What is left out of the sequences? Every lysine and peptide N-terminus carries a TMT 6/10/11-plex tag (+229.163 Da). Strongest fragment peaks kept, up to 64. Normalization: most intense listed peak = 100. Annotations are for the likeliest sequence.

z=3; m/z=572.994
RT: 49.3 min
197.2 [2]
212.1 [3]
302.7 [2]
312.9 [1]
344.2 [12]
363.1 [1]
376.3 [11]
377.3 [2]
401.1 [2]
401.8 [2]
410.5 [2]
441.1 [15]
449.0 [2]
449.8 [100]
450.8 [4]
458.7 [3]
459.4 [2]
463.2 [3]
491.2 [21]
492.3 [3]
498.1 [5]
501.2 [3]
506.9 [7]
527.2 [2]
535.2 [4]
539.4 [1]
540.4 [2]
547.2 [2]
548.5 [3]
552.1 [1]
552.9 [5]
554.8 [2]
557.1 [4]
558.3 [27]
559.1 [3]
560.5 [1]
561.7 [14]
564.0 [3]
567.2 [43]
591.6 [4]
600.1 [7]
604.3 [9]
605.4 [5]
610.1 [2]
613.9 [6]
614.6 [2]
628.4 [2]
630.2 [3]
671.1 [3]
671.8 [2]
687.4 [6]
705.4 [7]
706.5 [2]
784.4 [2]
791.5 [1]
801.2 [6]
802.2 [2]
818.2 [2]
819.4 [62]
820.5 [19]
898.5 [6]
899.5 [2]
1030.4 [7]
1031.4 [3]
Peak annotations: y2+ at 491.2 | y6++ at 441.1 | y9++ at 561.7 | y4++ at 344.2 | y1+ at 376.3 | b8+ at 1030.4 | y4+ at 687.4 | b10++ at 613.9 | y2+ M+1 at 492.3 | b8+ M+1 at 1031.4 | y5+ at 784.4 | y1+ M+1 at 377.3
Likeliest peptide: VEHSPGPPPVDK
ID confidence: very likely
Theoretical neutral mass: 1715.9612 Da | Intensity explained: 21% | Bond coverage: 6 of 11 | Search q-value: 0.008 | Protein: YY1-associated protein 1 (YY1AP1, Q9H869) | Residues: 721-732 | Measured neutral mass: 1715.960 Da | Residues the ladder does not order: V1-H3, S4-G6, P9-V10

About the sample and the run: Organism: Homo sapiens. Recorded for this sample: material: nuclear lysate; extract: streptavidin enrichment of biotin-tagged chromatin proteins. The digest was prepared with trypsin. Run on LTQ Orbitrap, fragmented with CID. Fragment m/z values are accurate only to about 0.5.